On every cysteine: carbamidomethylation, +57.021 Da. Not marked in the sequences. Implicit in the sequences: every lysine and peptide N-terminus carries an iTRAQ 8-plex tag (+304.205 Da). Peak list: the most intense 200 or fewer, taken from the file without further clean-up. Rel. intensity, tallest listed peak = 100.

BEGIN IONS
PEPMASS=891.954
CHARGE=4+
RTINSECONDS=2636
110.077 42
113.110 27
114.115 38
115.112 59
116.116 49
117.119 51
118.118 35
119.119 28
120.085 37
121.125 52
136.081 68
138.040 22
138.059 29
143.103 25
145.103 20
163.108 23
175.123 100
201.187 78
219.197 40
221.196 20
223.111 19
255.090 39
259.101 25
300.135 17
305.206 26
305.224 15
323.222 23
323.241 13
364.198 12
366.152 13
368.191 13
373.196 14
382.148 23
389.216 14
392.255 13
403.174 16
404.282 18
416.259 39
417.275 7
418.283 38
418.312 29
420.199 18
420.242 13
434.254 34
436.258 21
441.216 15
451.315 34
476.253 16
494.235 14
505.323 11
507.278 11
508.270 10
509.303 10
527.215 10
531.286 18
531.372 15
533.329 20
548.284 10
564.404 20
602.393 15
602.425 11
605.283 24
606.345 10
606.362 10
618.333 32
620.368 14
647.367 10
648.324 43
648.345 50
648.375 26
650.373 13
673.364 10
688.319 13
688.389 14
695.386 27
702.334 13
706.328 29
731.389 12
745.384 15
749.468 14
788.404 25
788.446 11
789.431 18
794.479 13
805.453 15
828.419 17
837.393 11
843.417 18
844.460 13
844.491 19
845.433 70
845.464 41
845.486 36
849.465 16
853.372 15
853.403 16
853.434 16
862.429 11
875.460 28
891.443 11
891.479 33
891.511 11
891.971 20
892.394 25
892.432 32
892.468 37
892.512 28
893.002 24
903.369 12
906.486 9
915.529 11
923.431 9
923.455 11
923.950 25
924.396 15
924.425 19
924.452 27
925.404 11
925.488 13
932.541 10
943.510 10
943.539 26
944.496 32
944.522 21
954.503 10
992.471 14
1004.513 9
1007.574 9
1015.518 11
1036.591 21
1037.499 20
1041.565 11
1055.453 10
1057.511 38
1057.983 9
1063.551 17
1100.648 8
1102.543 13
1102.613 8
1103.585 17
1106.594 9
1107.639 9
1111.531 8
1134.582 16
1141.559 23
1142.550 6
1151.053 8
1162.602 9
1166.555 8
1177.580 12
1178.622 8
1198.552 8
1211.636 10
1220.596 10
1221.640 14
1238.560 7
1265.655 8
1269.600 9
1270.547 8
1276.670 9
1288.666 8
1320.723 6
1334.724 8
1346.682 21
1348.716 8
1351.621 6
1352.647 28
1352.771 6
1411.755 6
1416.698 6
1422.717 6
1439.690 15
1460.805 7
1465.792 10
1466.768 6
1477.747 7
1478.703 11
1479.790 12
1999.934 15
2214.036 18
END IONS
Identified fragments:
mz,ion
416.259,y3
531.286,y4
731.389,y6
845.433,y8
944.522,y9
508.270,y10^2
1265.655,y12
2214.036,y21
434.254,b1
533.329,b2
648.345,b3
844.460,b5
943.539,b6
1106.594,b7
923.455,b13^2
1999.934,b15
1057.511,b16^2
828.419,y8-NH3
1352.647,y25-NH3^2
1141.559,b18-H2O^2
505.323,a2
620.368,a3
113.110,reporter ion
114.115,reporter ion
115.112,reporter ion
116.116,reporter ion
117.119,reporter ion
118.118,reporter ion
119.119,reporter ion
Proposed sequence: EVDPVVYNMLHEDPGNVSYSAVGGLSDQIR
Match confidence: high, 90%
Molecular formula: C148[13C]7H242N41[15N]O52S
Intensity explained: 23%
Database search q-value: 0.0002
Order not fixed by the main ion series: P4-V5, N8-M9, L10-D13, P14-G15, V17-S18, Y19-S20, L25-S26, Q28-R30

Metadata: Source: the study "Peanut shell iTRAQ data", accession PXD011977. Origin (species): Arachis hypogaea. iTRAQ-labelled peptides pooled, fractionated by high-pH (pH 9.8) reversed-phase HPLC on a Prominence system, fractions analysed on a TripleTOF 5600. Sample conditions: run type: fraction series; material: shell; extract: high-pH reversed-phase peptide fraction; itraq channels: mixed treatment conditions. Digestion enzyme: trypsin. The instrument used was TripleTOF 5600.